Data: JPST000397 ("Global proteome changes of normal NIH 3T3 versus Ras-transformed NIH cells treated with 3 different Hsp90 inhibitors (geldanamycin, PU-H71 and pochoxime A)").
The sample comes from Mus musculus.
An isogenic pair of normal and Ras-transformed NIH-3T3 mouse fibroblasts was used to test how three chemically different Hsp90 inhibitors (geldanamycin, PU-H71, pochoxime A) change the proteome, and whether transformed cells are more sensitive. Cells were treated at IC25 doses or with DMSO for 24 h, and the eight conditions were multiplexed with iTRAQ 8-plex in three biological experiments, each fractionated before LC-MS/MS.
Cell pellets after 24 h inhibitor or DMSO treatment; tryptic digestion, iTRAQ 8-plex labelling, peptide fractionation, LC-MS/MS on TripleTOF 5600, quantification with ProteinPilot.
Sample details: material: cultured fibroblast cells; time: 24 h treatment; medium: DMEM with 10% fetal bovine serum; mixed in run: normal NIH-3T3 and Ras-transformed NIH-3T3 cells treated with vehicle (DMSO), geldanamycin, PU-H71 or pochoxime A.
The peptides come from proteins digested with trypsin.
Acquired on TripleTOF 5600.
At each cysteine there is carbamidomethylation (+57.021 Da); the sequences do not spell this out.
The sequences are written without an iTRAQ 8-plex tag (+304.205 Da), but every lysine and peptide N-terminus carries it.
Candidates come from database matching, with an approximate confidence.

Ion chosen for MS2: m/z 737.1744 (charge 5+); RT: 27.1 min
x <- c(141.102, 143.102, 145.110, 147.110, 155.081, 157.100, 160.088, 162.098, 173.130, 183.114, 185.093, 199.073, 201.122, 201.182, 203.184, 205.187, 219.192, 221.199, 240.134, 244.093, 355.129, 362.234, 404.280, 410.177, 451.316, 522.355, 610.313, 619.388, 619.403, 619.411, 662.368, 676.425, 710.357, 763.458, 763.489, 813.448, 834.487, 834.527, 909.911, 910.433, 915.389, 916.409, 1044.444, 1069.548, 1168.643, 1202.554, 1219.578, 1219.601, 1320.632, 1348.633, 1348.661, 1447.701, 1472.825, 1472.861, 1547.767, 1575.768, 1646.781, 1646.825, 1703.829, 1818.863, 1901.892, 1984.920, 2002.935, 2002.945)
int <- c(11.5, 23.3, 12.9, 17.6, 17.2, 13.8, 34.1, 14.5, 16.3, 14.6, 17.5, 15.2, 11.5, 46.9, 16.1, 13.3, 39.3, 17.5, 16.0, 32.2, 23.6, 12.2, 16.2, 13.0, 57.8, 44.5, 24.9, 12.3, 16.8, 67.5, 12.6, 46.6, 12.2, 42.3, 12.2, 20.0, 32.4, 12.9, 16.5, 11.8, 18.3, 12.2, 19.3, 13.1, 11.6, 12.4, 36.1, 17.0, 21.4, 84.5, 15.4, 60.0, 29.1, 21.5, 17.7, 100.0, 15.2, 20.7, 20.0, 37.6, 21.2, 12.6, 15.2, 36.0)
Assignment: GTGGNQREDEVQAGDTTVEDQVGTVASGPAK [90%]
PTMs: only the fixed ones; Theoretical neutral mass: 3680.8339 Da; Explained intensity: 52%; Backbone bonds with an ion: 14 of 30; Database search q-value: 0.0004; Protein match: Leucine-rich repeat flightless-interacting protein 1 (Lrrfip1, Q3UZ39); Organism: Mus musculus; Precursor neutral mass: 3680.836 Da; Order taken from the database: T2-D9, T16-V25
Ions assigned:
451.316: y1 +K
522.355: y2 +A
619.411: y3 +P
676.425: y4 +G
763.458: y5 +S
834.487: y6 +A
362.234: b1 +G
1219.601: b9
610.313: b9++
1348.633: b10 +E
1447.701: b11 +V
1575.768: b12 +Q
1646.825: b13 +A
1703.829: b14 +G
1818.863: b15 +D
1202.554: b9-NH3
1901.892: b16-H2O
2002.935: b17-H2O
1547.767: a12
155.081: int(GP)
173.130: int(TV-CO)
183.114: int(TV-H2O)
201.122: int(TV)
244.093: int(DQ)